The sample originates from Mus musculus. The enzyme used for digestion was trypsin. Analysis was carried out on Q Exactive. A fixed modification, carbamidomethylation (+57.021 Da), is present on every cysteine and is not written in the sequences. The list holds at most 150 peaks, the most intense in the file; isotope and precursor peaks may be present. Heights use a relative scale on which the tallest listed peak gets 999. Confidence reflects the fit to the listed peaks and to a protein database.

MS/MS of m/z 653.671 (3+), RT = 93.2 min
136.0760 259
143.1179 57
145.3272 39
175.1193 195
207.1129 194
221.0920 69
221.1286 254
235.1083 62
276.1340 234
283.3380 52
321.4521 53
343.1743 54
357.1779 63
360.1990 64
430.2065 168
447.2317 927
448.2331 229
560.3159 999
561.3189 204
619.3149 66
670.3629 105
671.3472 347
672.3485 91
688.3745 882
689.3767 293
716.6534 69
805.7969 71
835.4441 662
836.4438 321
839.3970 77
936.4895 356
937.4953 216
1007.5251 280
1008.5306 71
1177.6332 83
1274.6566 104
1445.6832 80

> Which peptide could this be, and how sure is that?
YGISFVDGLATFQISNAR
Match confidence: 99%

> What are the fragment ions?
560.32 y5, 447.23 y4, 688.37 y6, 835.44 y7, 936.49 y8, 671.35 y6-NH3, 836.44 y7+i, 689.38 y6+i, 1007.53 y9, 136.08 immonium Y, 276.13 internal FQ, 448.23 y4+i, 937.50 y8+i, 561.32 y5+i, 175.12 y1, 207.11 internal SF-CO, 430.21 y4-NH3, 670.36 y6-H2O, 1274.66 y12-H2O, 672.35 y6-NH3+i, 1177.63 y11, 839.40 b8, 1008.53 y9+i, 221.09 b2, 360.20 y3, 357.18 internal DGLA, 235.11 internal SF, 343.17 y3-NH3

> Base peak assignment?
m/z 560.3159 = y5; the last 5 residues (ISNAR), charge 1+.

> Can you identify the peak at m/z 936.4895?
m/z 936.4895 is assigned as y8, that is, the last 8 residues (TFQISNAR), charge 1+.

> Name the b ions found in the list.
b2 and b8.